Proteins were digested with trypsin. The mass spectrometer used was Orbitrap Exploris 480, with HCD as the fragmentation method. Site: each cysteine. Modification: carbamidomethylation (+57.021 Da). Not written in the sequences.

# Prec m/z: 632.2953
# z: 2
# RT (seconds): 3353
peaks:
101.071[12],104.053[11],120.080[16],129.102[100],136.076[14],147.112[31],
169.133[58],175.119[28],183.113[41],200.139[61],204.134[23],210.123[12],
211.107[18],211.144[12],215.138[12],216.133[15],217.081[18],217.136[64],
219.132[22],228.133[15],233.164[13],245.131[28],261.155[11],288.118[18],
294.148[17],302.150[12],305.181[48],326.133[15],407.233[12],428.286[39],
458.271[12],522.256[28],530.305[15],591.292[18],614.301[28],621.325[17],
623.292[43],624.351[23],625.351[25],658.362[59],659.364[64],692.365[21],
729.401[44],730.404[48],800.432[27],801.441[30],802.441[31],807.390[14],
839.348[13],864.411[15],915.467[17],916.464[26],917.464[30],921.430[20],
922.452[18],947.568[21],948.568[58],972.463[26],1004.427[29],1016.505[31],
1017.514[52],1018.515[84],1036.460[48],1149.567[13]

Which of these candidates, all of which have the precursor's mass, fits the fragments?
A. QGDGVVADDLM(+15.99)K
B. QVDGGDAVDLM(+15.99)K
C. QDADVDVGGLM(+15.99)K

Best fit: B
Matched b and y fragment ions: 5 for A, 11 for B and 3 for C.

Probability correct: 99%
Ions assigned: 101.071 (a1), 104.053 (immonium M), 129.102 (y1-H2O), 147.112 (y1), 200.139 (a2), 210.123 (b2-H2O), 211.107 (b2-NH3), 228.133 (b2), 294.148 (y2), 326.133 (b3-NH3), 407.233 (y3), 522.256 (y4), 621.325 (y5), 623.292 (precursor-H2O++), 692.365 (y6), 807.390 (y7), 839.348 (b9-H2O), 864.411 (y8), 921.430 (y9), 972.463 (y10-CH4SO), 1036.460 (y10)
Likely interfering peptide: LMTDAAGAAQGVR/2 at m/z 630.82, with 175.119 (y1), 245.131 (b2), 530.305 (y5), 658.362 (y7), 729.401 (y8), 800.432 (y9), 915.467 (y10), 1016.505 (y11)